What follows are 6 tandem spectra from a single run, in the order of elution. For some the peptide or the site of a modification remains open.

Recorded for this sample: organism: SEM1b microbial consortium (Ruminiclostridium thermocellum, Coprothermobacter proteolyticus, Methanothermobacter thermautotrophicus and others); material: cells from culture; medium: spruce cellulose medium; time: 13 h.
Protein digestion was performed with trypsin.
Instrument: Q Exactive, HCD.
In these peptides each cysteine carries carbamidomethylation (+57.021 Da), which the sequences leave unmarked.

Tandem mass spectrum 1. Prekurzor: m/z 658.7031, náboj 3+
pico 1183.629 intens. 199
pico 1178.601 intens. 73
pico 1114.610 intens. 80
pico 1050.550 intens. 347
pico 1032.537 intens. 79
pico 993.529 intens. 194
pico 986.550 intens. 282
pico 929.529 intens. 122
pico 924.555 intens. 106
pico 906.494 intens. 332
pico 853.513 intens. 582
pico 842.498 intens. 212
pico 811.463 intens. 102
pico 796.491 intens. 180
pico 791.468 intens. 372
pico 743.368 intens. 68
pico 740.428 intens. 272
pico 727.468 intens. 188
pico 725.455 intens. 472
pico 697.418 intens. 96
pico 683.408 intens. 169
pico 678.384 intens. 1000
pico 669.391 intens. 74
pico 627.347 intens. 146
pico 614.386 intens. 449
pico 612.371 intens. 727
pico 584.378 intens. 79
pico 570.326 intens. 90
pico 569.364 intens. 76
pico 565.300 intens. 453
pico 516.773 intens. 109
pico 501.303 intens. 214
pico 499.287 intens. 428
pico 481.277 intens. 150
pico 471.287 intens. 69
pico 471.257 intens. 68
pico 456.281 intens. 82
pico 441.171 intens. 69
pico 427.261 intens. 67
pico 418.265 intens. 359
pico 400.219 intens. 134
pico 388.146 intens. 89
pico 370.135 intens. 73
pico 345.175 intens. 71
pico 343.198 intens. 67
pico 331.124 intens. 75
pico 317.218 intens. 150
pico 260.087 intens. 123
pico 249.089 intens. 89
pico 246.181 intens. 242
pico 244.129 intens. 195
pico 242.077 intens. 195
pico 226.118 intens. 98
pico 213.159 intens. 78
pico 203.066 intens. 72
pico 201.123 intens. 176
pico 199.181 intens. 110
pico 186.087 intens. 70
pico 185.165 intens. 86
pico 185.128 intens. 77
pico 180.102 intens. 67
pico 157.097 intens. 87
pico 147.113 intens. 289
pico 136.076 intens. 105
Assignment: unidentified
Precursor neutral mass: 1973.087 Da

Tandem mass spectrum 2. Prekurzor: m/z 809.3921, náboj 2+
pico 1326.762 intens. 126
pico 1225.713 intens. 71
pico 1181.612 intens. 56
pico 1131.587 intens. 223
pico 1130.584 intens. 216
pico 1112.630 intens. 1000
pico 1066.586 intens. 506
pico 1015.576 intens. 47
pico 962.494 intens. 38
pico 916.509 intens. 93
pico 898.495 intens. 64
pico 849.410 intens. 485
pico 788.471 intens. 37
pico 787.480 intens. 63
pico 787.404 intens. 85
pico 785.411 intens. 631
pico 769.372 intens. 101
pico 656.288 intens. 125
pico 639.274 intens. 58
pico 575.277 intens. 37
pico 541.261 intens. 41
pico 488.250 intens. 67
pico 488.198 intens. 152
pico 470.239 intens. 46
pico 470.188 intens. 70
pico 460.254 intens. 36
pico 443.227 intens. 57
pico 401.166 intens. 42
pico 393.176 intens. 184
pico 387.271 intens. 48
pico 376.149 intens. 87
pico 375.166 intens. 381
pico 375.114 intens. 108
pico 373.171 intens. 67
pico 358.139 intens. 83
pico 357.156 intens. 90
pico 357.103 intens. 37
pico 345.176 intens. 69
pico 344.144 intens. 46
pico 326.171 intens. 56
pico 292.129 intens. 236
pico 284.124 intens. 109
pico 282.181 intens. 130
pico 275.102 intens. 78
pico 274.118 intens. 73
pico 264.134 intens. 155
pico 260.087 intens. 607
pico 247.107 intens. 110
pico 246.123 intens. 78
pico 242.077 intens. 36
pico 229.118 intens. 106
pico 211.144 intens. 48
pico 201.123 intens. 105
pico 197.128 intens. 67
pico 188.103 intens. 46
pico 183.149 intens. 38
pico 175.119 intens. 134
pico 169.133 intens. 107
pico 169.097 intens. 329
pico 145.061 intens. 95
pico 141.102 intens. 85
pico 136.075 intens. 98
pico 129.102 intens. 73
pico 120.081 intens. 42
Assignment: SGDLDPAIPIWM(ox)MR
Posterior probability: 55%
Could also be: SGDLDPAIPIWMM(ox)R (40%)
Precursor neutral mass: 1616.770 Da
Annotation for the first candidate:
y6-CH4SO+: 785.411
b3+: 260.087
y9-CH4SO+: 1066.586
y6+: 849.410
y9+ 13C: 1131.587
y9+: 1130.584
b5+: 488.198
y1+: 175.119
int PAI: 282.181
b7+: 656.288
int DPA: 284.124
b8+: 769.372
b2+: 145.061
b5-H2O+: 470.188
a4+: 345.176
b4+: 373.171
y7-CH4SO+: 898.495
y4+: 639.274
y10-CH4SO+: 1181.612
int LDP: 326.171
int DLD: 344.144
int GDLD: 401.166
y7+: 962.494
y4-CH4SO+: 575.277
b3-H2O+: 242.077
Likely also present: QYTIPVESAIELVR (2+), giving b2+ 292.129, y3+ 387.271, b3+ 393.176, y8+ 916.509, y9+ 1015.576, y10+ 1112.630, y11+ 1225.713, y12+ 1326.762

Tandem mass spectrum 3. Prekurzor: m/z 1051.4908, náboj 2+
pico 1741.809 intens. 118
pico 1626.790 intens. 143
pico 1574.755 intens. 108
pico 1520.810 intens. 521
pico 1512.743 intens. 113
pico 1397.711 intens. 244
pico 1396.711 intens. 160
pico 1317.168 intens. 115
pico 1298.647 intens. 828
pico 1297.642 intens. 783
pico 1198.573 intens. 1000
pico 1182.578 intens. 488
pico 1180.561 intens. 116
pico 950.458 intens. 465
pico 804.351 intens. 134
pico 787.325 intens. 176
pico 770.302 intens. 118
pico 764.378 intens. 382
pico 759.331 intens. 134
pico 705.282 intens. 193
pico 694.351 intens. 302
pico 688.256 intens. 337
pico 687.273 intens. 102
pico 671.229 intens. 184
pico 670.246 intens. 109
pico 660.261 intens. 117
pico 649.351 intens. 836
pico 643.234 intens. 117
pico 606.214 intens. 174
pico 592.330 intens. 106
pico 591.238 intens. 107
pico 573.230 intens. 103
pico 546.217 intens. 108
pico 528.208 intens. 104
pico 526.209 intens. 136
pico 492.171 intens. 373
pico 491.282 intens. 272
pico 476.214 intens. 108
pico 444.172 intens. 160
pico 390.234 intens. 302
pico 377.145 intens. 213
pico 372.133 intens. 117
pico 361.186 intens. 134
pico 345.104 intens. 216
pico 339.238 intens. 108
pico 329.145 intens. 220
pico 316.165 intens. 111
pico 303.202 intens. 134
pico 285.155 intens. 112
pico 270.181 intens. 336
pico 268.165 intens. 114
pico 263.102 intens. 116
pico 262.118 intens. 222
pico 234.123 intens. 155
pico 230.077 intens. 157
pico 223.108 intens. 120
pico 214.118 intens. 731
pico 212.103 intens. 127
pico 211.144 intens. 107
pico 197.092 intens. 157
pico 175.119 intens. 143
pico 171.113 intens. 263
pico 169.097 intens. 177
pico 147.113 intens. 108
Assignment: no reliable match
Precursor neutral mass: 2100.967 Da

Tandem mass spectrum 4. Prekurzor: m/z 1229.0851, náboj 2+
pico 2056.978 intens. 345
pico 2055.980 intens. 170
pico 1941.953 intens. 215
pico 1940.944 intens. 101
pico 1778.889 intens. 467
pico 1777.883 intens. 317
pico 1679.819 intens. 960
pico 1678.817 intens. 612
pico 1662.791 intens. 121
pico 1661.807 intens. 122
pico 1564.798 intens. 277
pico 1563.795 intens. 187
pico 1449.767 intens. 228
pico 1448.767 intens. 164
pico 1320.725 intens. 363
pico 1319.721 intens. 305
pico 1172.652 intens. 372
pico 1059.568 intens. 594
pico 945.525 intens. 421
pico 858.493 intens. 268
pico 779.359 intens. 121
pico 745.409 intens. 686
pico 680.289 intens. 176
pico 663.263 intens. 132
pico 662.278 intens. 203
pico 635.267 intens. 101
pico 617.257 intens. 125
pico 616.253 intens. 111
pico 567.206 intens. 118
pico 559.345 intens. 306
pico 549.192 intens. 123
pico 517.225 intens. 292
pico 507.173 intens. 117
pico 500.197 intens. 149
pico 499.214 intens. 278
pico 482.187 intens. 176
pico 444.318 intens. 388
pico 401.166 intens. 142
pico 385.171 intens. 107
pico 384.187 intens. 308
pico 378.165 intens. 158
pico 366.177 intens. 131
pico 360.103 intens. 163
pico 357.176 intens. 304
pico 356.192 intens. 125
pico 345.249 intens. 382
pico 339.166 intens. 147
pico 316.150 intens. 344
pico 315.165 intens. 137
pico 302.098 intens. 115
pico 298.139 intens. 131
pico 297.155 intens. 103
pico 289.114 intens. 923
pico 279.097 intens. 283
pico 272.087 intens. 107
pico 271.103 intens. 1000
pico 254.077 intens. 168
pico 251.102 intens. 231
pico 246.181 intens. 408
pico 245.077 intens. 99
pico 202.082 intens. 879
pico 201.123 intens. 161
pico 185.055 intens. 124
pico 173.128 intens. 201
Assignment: SNSIDYVDDEFLNSLGEDVVVK
Posterior probability: 99%
Error: -1.6 ppm | Precursor neutral mass: 2456.156 Da
Annotation:
b3-H2O+: 271.103
y15+ 13C: 1679.819
b3+: 289.114
b2+: 202.082
y7+: 745.409
y15+: 1678.817
y10+: 1059.568
y16+ 13C: 1778.889
y9+: 945.525
y2+: 246.181
y4+: 444.318
y3+: 345.249
y11+: 1172.652
y12+ 13C: 1320.725
y18+ 13C: 2056.978
int SID: 316.150
y16+: 1777.883
b4-H2O+: 384.187
y5+: 559.345
y12+: 1319.721
b5+: 517.225
int DY: 279.097
b5-H2O+: 499.214
y14+ 13C: 1564.798
y8+: 858.493
int DY-CO: 251.102
y13+ 13C: 1449.767
y17+ 13C: 1941.953
b6-H2O+: 662.278
int SI-CO: 173.128
y14+: 1563.795
b6+: 680.289
y18+: 2055.980
y13+: 1448.767
int DDE: 360.103
int SI: 201.123
int DYV: 378.165
b5-NH3+: 500.197
int GEDV: 401.166
int NSI: 315.165
b6-NH3+: 663.263
int SID-H2O: 298.139
b2-NH3+: 185.055
b7+: 779.359
int DDEF: 507.173
int GED: 302.098
b3-NH3+: 272.087
b4-NH3+: 385.171
int NSI-H2O: 297.155
y17+: 1940.944
int DE: 245.077

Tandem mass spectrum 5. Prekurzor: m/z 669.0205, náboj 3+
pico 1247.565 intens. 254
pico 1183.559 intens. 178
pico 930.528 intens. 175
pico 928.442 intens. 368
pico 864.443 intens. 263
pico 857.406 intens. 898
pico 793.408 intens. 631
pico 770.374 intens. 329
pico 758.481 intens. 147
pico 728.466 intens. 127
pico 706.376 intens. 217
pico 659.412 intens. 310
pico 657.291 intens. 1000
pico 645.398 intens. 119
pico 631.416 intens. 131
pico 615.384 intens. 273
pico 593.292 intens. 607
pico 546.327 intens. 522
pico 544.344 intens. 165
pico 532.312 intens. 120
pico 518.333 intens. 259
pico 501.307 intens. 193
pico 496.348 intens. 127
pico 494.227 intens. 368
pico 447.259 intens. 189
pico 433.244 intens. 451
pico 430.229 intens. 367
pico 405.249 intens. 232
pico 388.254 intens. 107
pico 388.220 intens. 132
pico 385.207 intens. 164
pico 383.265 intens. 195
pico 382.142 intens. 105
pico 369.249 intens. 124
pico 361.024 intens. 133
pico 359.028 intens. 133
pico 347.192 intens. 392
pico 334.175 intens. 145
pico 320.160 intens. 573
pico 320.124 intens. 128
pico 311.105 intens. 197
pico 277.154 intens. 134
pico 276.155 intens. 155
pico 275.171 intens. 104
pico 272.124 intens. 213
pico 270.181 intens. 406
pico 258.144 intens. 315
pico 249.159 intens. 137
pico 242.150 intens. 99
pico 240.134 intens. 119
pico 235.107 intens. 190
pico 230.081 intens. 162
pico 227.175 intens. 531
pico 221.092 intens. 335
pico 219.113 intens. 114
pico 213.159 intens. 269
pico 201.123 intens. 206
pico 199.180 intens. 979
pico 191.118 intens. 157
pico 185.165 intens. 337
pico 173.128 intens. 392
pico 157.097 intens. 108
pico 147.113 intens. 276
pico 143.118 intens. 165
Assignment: LLYGVLVGDFASIYM(ox)AEK
Posterior probability: 90%
Error: +5.9 ppm | Precursor neutral mass: 2004.040 Da
Annotation:
y5+: 657.291
a2+: 199.180
y7+: 857.406
y7-CH4SO+: 793.408
y5-CH4SO+: 593.292
int YGV: 320.160
b2+: 227.175
b5+: 546.327
int LYGV: 433.244
int GVL: 270.181
y3+: 347.192
int SI-CO: 173.128
y4+: 494.227
y8+: 928.442
y4-CH4SO+: 430.229
int VL-CO: 185.165
int YG: 221.092
y6+: 770.374
y2-H2O+: 258.144
b6+: 659.412
y1+: 147.113
int VL: 213.159
y8-CH4SO+: 864.443
a5+: 518.333
y11+: 1247.565
y6-CH4SO+: 706.376
int VGD: 272.124
int SI: 201.123
int YM(ox): 311.105
b4+: 447.259
y11-CH4SO+: 1183.559
b9+: 930.528
int LVGD: 385.207
int FA-CO: 191.118
y2+: 276.155
b7+: 758.481
int LYG: 334.175
int LY-CO: 249.159
int LY: 277.154
a6+: 631.416
int GDF: 320.124
int GVLV: 369.249
int FA: 219.113
int GV: 157.097
int YM(ox)A: 382.142

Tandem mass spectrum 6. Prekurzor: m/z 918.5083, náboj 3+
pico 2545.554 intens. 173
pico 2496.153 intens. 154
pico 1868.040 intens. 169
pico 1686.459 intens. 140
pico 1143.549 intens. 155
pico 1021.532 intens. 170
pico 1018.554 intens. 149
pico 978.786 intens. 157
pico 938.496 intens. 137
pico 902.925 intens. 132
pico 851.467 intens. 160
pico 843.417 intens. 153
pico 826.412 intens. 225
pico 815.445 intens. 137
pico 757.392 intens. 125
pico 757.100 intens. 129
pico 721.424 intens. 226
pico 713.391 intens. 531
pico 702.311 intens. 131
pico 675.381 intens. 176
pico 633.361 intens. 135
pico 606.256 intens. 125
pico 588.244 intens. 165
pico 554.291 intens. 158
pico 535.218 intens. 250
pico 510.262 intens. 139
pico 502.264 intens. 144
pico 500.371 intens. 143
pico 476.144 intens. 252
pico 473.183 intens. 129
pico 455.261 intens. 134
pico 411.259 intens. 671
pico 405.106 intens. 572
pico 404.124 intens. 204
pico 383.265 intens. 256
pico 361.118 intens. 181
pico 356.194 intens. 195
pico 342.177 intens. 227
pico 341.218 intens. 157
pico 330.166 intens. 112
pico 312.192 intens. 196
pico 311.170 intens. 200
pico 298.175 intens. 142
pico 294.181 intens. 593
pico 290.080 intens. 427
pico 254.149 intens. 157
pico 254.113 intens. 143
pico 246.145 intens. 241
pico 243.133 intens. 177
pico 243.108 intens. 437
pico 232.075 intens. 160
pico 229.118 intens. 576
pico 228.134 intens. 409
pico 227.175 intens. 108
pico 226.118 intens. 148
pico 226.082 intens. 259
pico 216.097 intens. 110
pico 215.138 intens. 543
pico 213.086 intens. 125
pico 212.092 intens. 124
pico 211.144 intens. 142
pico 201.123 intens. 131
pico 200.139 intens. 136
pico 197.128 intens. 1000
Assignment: unidentified
Precursor neutral mass: 2752.503 Da